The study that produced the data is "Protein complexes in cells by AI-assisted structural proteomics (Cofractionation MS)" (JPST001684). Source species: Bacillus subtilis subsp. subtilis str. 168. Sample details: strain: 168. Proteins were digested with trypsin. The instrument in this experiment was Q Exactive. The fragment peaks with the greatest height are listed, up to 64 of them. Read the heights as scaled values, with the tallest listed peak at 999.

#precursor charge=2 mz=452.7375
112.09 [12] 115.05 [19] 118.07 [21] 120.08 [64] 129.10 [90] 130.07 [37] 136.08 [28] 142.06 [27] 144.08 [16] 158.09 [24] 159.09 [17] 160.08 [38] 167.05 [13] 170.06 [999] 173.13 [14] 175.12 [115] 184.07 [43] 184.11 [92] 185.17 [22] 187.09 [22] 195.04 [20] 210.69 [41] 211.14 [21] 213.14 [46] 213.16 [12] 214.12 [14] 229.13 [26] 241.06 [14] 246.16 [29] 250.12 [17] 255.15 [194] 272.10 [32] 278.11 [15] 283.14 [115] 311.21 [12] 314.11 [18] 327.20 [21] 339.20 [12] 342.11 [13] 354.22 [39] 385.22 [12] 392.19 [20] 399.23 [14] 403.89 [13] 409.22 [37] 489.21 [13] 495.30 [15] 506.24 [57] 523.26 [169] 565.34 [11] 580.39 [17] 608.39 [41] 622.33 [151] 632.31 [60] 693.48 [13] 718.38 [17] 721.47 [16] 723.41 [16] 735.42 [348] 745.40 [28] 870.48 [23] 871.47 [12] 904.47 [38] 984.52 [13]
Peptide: unassigned
Measured neutral mass: 903.460 Da